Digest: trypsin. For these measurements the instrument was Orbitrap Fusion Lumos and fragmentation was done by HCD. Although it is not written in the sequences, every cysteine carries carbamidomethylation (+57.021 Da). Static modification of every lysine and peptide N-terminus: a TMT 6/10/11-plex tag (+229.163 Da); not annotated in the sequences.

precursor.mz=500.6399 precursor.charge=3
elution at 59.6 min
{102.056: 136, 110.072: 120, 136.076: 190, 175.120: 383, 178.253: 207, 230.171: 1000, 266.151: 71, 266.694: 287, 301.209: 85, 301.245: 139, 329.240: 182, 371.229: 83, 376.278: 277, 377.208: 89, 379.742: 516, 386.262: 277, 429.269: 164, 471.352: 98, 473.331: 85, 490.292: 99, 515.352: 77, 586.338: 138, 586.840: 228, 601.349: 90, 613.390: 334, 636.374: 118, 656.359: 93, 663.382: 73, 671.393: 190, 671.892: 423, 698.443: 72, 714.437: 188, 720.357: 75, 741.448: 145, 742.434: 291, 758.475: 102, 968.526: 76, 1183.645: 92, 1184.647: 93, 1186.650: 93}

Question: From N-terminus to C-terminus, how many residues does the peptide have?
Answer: Residue count: 9.

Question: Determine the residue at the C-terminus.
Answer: Arginine, R.

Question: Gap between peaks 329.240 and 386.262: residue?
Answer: The difference is 57.022, which corresponds to glycine (G), residue mass 57.021.

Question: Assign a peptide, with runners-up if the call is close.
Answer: VGINEPEKR
Posterior probability: 0.99
Next best: none in contention

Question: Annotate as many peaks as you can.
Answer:
| m/z | ion |
|---|---|
| 175.120 | y1+ +R |
| 266.694 | y2++ +K |
| 758.475 | y4+ +PE |
| 379.742 | y4++ |
| 586.338 | y8++ |
| 329.240 | b1+ +V |
| 386.262 | b2+ +G |
| 613.390 | b4+ +IN |
| 742.434 | b5+ +E |
| 968.526 | b7+ +PE |
| 515.352 | y2-NH3+ |
| 741.448 | y4-NH3+ |
| 371.229 | y4-NH3++ |
| 301.245 | a1+ |
| 471.352 | a3+ |
| 714.437 | a5+ |
| 102.056 | imm E |
| 230.171 | intact tag |